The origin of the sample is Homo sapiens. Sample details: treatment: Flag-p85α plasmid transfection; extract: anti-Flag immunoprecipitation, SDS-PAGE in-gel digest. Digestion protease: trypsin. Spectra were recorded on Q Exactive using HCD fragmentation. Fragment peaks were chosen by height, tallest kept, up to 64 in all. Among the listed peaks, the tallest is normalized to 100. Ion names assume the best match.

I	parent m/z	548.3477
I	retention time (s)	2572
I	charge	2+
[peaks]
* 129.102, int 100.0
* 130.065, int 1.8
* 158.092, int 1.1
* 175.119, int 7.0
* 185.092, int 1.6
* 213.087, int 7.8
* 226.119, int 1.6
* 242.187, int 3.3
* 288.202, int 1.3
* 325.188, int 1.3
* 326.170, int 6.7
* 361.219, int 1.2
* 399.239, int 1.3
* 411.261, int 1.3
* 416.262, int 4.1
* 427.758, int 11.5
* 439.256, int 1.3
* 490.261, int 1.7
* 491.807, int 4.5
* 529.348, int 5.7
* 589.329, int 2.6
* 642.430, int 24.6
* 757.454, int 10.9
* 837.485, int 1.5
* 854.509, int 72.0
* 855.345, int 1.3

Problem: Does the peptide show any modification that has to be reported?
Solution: No, none.

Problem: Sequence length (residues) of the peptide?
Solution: Number of residues: 9.

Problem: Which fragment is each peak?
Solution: 175.12 (y1); 288.20 (y2); 416.26 (y3); 529.35 (y4); 642.43 (y5); 757.45 (y6); 854.51 (y7); 427.76 (y7(2+)); 491.81 (y8(2+)); 242.19 (b2); 158.09 (y1-NH3); 399.24 (y3-NH3); 837.49 (y7-NH3); 185.09 (internal-PD-CO); 213.09 (internal-PD); 326.17 (internal-PDL); 439.26 (internal-PDLI)

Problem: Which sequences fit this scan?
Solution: {"IKPDLIQLR": "99%"}

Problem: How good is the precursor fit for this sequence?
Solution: With a calculated m/z of 548.3479, the error comes to -0.3 ppm.